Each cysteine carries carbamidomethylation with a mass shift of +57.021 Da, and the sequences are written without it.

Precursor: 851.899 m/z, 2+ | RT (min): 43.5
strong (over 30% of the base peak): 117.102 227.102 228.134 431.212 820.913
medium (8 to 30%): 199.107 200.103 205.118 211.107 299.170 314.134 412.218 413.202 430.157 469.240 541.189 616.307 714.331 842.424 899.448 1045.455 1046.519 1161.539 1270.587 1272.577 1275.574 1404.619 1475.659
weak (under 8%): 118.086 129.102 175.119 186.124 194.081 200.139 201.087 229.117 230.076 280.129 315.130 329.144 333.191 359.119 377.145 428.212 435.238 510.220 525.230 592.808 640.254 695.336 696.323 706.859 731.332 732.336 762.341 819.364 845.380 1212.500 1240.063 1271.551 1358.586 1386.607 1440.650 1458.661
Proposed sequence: VQAENDFGKGPEPESV
Confidence: almost certain
Elemental formula: C73H111N19O28 | Observed mass: 1701.783 Da
Peak labels:
118.086: y1
186.124: int GK
199.107: int PE-CO
200.103: int QA
200.139: a2
201.087: int AE
205.118: y2
211.107: b2-NH3
227.102: int PE
228.134: b2
230.076: int ND
299.170: b3
314.134: int PES
315.130: int AEN
329.144: int QAE
333.191: int FGK
359.119: int END
377.145: int NDF
412.218: int KGPE
413.202: y4-H2O
428.212: b4
430.157: int AEND
431.212: y4
525.230: b5-NH3
640.254: b6-NH3
696.323: y7-H2O
714.331: y7
842.424: y8
899.448: y9
1046.519: y10
1161.539: y11
1272.577: b12
1275.574: y12
1386.607: y13-H2O
1404.619: y13
1475.659: y14

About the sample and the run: The sample originates from Homo sapiens. Recorded for this sample: clinical group: histologically normal; time: adult; material: frontal cortex; extract: basic reversed-phase peptide fractionation; method: basic reversed-phase fractionation, LTQ Orbitrap Elite; fraction: 05. Fragmentation | HCD.